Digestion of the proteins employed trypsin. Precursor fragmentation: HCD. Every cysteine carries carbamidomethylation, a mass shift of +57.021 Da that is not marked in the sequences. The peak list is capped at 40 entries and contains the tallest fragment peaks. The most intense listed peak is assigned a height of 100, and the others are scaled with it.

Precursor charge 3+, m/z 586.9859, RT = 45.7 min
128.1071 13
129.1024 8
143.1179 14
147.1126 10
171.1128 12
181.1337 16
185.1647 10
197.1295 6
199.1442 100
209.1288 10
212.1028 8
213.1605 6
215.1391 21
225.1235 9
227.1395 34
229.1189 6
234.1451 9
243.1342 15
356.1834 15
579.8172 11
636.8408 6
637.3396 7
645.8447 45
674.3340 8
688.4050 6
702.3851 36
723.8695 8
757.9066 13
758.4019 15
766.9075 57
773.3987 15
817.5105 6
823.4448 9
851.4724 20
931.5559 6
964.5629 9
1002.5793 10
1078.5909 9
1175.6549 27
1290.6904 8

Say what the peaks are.
mz,ion
147.1126,y1+ +K
234.1451,y2+ +S
688.4050,y6+
851.4724,y7+ +Y
964.5629,y8+ +L
1078.5909,y9+ +N
1175.6549,y10+ +P
1290.6904,y11+ +D
645.8447,y11++
702.3851,y12++ +L
766.9075,y13++ +E
823.4448,y14++ +L
227.1395,b2+ +(ac)-AL
356.1834,b3+ +E
129.1024,y1-H2O+
579.8172,y10-NH3++
636.8408,y11-H2O++
637.3396,y11-NH3++
757.9066,y13-H2O++
758.4019,y13-NH3++
209.1288,b2-H2O+
199.1442,a2+
143.1179,internal-IG-CO
171.1128,internal-IG
212.1028,internal-PN
215.1391,internal-LE-CO
225.1235,internal-LE-H2O
229.1189,internal-LD
243.1342,internal-LE

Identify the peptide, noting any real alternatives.
(ac)-ALELDPNLYRIGQSK [0.99]

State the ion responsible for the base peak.
That's a2+ at m/z 199.1442, in other words the first 2 residues (AL), charge 1+, minus CO.